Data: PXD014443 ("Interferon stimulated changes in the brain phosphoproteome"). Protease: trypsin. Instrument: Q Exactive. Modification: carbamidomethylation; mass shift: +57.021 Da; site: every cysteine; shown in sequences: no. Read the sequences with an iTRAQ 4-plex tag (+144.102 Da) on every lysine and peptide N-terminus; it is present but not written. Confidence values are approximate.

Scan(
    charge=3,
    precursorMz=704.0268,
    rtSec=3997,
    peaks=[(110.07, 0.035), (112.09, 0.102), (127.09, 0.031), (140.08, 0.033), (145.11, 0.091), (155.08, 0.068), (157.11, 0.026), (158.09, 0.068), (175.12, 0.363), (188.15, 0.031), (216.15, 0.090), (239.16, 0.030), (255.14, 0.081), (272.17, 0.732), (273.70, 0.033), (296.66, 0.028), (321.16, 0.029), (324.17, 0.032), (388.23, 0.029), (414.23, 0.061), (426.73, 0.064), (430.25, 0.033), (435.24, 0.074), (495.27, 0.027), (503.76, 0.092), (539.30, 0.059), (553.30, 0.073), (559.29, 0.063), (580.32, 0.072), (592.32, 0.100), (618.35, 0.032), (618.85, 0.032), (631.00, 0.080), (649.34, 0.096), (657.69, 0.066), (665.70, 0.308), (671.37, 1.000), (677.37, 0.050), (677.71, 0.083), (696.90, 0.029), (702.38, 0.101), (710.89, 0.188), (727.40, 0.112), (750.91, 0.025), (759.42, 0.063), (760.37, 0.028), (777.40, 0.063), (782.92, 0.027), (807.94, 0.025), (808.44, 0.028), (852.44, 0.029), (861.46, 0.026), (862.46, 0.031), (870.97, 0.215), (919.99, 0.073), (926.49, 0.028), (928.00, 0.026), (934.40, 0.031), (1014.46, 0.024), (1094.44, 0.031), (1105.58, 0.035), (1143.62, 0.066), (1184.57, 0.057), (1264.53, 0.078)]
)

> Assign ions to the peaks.
| m/z | ion |
|---|---|
| 175.12 | y1 |
| 272.17 | y2 |
| 430.25 | b2 |
| 559.29 | b3 |
| 435.24 | b6^2 |
| 618.35 | b10^2 |
| 710.89 | b12^2 |
| 759.42 | b13^2 |
| 807.94 | b14^2 |
| 157.11 | y1-18 |
| 158.09 | y1-17 |
| 255.14 | y2-17 |
| 495.27 | y5-98 |
| 592.32 | y6-98 |
| 296.66 | y6-98^2 |
| 649.34 | y7-98 |
| 777.40 | y8-98 |
| 1143.62 | y12-98 |
| 727.40 | y15-98^2 |
| 852.44 | b6-17 |
| 426.73 | b6-17^2 |
| 503.76 | b8-17^2 |
| 1105.58 | b9-17 |
| 553.30 | b9-17^2 |
| 702.38 | b12-17^2 |
| 750.91 | b13-17^2 |
| 870.97 | b16-98^2 |
| 671.37 | prec-98^3 |
| 127.09 | PG-28 internal |
| 155.08 | PG internal |
| 112.09 | R-17 immonium |
| 145.11 | cleaved tag |
| 618.85 | b10^2 isotope |
| 808.44 | b14^2 isotope |

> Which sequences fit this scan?
#1 EREPGRPGVLQGPPGS[+79.9663]PR - 99%

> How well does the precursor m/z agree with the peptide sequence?
Since the calculated m/z is 704.0274, the error works out to -0.8 ppm.